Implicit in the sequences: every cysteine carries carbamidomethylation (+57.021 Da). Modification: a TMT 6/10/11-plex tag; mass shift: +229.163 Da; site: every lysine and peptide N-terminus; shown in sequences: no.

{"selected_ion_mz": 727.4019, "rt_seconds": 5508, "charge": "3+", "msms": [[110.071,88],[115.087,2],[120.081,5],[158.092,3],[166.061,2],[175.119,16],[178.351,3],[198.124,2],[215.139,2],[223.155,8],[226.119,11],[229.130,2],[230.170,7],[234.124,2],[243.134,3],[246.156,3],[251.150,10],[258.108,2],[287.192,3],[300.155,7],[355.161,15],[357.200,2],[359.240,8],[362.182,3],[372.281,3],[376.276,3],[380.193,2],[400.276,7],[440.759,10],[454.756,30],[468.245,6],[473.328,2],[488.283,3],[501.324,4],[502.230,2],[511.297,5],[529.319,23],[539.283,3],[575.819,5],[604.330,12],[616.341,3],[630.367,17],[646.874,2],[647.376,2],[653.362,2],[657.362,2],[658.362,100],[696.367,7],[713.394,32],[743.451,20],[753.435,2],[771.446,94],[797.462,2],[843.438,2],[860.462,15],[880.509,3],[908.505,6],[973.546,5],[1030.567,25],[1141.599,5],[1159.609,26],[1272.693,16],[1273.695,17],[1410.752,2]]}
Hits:
1. GLEELHLEGLFPQELAR (prob. 0.99)
Formula: C96[13C]4H159N24[15N]O29
Theoretical neutral mass: 2179.1840 Da
Precursor mass error: -0.1 ppm
Bond coverage: 16 of 16
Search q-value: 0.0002
Protein match: Volume-regulated anion channel subunit LRRC8E (LRRC8E, Q6NSJ5)
Protein's organism: Homo sapiens
Precursor neutral mass: 2179.184 Da
Stretches of unproven order: none
Peaks accounted for: immonium H = 110.071 | immonium F = 120.081 | y1-NH3 = 158.092 | y1 = 175.119 | internal PQ-CO = 198.124 | internal LE-CO = 215.139 | internal LH-CO = 223.155 | internal PQ = 226.119 | y2-NH3 = 229.130 | tag ion = 230.170 | internal LE = 243.134 | y2 = 246.156 | internal LH = 251.150 | internal QE = 258.108 | b1 = 287.192 | internal LEG = 300.155 | internal PQE = 355.161 | y6++ = 357.200 | y3 = 359.240 | internal ELH-H2O = 362.182 | a2 = 372.281 | internal ELH = 380.193 | b2 = 400.276 | b6++ = 454.756 | internal PQEL = 468.245 | y4 = 488.283 | a3 = 501.324 | internal FPQE = 502.230 | b7++ = 511.297 | b3 = 529.319 | internal PQELA = 539.283 | b8++ = 575.819 | b9++ = 604.330 | y5 = 616.341 | a4 = 630.367 | b4 = 658.362 | y6-NH3 = 696.367 | y6 = 713.394 | a5 = 743.451 | b5-H2O = 753.435 | b5 = 771.446 | y7-NH3 = 843.438 | y7 = 860.462 | a6 = 880.509 | b6 = 908.505 | y8 = 973.546 | y9 = 1030.567 | y10-H2O = 1141.599 | y10 = 1159.609 | y11 = 1272.693 | y11 iso1 = 1273.695

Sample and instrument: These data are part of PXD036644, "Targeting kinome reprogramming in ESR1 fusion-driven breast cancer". The study covers Homo sapiens and Mus musculus. Experimental condition: material: patient-derived xenograft tumor; clinical group: ER-positive breast cancer; fraction: 05. Peptides were generated by digestion with trypsin. Mass spectrometer: LTQ Orbitrap. Fragmentation method: HCD.